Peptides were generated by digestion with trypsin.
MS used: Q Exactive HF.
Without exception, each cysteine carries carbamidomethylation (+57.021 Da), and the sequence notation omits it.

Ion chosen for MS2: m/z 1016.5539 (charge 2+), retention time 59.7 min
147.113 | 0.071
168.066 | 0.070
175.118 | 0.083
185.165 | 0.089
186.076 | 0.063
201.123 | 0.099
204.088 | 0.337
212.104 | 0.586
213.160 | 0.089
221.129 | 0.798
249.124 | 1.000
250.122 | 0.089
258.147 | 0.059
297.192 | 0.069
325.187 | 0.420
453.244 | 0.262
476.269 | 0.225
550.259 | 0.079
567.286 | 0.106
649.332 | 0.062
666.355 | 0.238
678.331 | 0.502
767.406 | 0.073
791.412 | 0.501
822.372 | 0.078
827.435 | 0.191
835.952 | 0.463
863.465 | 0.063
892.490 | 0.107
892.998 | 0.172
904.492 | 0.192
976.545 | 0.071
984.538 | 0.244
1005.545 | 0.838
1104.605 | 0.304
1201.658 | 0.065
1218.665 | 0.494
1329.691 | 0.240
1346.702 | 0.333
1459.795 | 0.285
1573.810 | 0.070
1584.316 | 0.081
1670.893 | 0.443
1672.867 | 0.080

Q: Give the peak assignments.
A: 147.113 y1 | 476.269 y4 | 678.331 y6 | 791.412 y7 | 904.492 y8 | 1005.545 y9 | 1104.605 y10 | 1218.665 y11 | 1346.702 y12 | 1459.795 y13 | 1670.893 y15 | 835.952 y15(2+) | 892.490 y16(2+) | 249.124 b2 | 258.147 y2-18 | 1329.691 y12-17 | 827.435 y15-17(2+) | 221.129 a2 | 201.123 internal VT | 212.104 internal PN | 325.187 internal LPN | 453.244 internal PNLQ | 567.286 internal PNLQN | 666.355 internal PNLQNV | 892.998 y16(2+) isotope

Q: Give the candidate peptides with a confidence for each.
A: TFLPNLQNVTLISDSLEK
Confidence in the match: 0.99

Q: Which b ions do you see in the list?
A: b2.

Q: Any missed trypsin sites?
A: The peptide contains none.

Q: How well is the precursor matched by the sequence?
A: theoretical_mz=1016.5517; error=+2.2 ppm.